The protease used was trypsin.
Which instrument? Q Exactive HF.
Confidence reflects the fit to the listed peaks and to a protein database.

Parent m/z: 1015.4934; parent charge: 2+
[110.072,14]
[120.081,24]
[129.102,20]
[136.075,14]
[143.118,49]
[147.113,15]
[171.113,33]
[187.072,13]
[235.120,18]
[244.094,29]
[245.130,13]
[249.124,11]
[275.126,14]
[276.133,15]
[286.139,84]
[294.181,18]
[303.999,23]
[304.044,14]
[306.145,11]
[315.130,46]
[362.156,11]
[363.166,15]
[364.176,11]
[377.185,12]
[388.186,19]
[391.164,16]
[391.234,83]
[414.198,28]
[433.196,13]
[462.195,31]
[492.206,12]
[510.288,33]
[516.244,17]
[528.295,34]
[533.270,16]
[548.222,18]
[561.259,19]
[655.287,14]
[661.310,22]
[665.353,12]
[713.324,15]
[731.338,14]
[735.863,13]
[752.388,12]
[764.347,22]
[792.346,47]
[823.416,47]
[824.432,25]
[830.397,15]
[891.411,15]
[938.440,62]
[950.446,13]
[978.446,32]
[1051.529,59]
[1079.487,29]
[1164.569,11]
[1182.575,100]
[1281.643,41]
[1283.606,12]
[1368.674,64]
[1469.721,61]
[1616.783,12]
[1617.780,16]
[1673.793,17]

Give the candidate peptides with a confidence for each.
{"AVDAGFTSVMIDASHHPFK": 0.99}

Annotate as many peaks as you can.
147.11 y1, 294.18 y2, 391.23 y3, 528.30 y4, 665.35 y5, 752.39 y6, 823.42 y7, 938.44 y8, 1051.53 y9, 1182.58 y10, 1281.64 y11, 1368.67 y12, 1469.72 y13, 1616.78 y14, 1673.79 y15, 171.11 b2, 286.14 b3, 414.20 b5, 561.26 b6, 129.10 y1-H2O, 1164.57 y10-H2O, 731.34 b8-H2O, 830.40 b9-H2O, 143.12 a2, 533.27 a6, 187.07 internal-DA, 235.12 internal-HP, 244.09 internal-DAG, 245.13 internal-MI, 249.12 internal-FT, 275.13 internal-HH, 276.13 internal-AGF, 306.15 internal-GFT, 362.16 internal-SHH, 377.19 internal-AGFT, 391.16 internal-DAGF, 433.20 internal-ASHH, 110.07 Imm-H, 120.08 Imm-F, 1617.78 y14 M+1

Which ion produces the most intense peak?
Peak m/z 1182.575 -> y10: the last 10 residues (MIDASHHPFK), charge 1+.

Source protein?
Fructose-1,6-bisphosphate aldolase, class II (fba, A0ABN0BAG8), residues 93 to 111.

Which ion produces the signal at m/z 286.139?
The ion at m/z 286.139 is b3, corresponding to the first 3 residues (AVD), charge 1+.